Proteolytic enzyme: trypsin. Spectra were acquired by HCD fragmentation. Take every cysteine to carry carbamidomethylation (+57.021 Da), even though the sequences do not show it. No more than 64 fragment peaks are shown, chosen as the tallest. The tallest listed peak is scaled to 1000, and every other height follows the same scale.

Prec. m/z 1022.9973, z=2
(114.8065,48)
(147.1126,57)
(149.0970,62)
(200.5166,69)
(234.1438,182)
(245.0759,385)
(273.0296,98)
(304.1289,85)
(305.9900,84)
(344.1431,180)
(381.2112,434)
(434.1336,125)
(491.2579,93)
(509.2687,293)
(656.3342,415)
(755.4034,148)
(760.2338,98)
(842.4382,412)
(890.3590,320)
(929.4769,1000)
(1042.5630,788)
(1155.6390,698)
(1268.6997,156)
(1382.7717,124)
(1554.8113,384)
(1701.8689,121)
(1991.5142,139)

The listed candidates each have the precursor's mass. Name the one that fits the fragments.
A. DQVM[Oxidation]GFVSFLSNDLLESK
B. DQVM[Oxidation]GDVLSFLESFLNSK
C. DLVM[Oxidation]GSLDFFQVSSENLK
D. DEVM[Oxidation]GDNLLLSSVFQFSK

It's D: DEVM[Oxidation]GDNLLLSSVFQFSK. Matched ions (b and y): 2 for A, 2 for B, 1 for C and 17 for D.

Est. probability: 0.99
What each peak is:
* 147.11 = y1
* 234.14 = y2
* 245.08 = b2
* 304.13 = int(VM[Oxidation]G)
* 344.14 = b3
* 381.21 = y3
* 434.13 = int(M[Oxidation]GDN)
* 491.26 = y4-H2O
* 509.27 = y4
* 656.33 = y5
* 755.40 = y6
* 760.23 = b7-NH3
* 842.44 = y7
* 890.36 = b8
* 929.48 = y8
* 1042.56 = y9
* 1155.64 = y10
* 1268.70 = y11
* 1382.77 = y12
* 1554.81 = y14
* 1701.87 = y15